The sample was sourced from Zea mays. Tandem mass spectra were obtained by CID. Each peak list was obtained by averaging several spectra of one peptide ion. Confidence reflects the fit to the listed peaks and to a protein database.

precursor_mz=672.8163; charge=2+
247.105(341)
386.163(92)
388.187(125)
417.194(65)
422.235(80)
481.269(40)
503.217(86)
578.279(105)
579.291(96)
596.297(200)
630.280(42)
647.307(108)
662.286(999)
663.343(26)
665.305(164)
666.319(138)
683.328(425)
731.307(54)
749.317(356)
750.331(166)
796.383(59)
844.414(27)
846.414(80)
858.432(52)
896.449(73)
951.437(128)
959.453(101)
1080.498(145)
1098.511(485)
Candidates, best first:
  SSPGGPLSPGGGFPM (0.90)
Modified residues: none
Chemical formula: C59H89N15O19S
Share of listed intensity explained: 82%
Identified fragments:
- 247.105: y2
- 386.163: b5
- 422.235: int. PGGPL
- 578.279: b7-H2O
- 596.297: b7
- 662.286: y7
- 665.305: b8-H2O
- 666.319: b8-H2O+i
- 683.328: b8
- 731.307: y8-H2O
- 749.317: y8
- 750.331: y8+i
- 951.437: b12
- 959.453: y10
- 1080.498: b13-H2O
- 1098.511: b13